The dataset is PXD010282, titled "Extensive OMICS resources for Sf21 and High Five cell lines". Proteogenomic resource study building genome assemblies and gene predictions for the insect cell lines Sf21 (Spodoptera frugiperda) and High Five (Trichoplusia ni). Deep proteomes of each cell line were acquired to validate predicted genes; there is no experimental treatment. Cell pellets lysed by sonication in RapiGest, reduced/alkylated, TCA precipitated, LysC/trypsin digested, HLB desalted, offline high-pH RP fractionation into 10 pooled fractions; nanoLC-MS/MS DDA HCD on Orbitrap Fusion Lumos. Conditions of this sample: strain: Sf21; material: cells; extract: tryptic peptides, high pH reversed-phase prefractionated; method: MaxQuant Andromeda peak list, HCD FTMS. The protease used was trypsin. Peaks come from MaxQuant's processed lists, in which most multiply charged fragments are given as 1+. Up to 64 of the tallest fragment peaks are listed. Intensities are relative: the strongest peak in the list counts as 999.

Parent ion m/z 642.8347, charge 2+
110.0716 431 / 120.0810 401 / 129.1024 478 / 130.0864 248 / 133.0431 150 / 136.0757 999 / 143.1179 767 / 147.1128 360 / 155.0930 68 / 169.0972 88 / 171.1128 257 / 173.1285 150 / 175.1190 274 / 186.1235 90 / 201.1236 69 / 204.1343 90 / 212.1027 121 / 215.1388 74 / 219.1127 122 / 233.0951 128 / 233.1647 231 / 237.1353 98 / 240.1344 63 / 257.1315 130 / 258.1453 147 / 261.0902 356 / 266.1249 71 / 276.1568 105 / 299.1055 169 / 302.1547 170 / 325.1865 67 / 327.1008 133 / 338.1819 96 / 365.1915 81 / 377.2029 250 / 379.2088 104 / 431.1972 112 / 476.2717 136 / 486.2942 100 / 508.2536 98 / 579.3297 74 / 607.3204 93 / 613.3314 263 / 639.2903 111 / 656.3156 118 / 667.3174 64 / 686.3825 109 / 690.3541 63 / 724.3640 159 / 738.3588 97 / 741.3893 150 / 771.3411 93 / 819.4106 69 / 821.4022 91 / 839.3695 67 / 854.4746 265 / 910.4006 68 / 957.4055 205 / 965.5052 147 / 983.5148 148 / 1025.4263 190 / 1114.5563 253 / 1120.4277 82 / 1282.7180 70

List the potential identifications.
- GLMEIQHVTEK [0.99]

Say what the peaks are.
147.1128 → y1+
276.1568 → y2+
377.2029 → y3+
476.2717 → y4+
613.3314 → y5+
741.3893 → y6+
854.4746 → y7+
983.5148 → y8+
1114.5563 → y9+
171.1128 → b2+
302.1547 → b3+
431.1972 → b4+
129.1024 → y1-H2O+
130.0864 → y1-NH3+
258.1453 → y2-H2O+
724.3640 → y6-NH3+
965.5052 → y8-H2O+
143.1179 → a2+
338.1819 → int(HVT)
365.1915 → int(QHV)
379.2088 → int(IQH)
508.2536 → int(EIQH)
110.0716 → imm(H)

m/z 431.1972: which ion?
m/z 431.1972 corresponds to b4+, i.e. the first 4 residues (GLME), charge 1+.

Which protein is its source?
Gonadal protein gdl (LOC118281310, A0A2H1X340, Spodoptera frugiperda), residues 60 to 70 (other genes whose proteins hold it: 1).

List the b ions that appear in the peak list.
b2, b3 and b4.

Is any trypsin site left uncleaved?
None.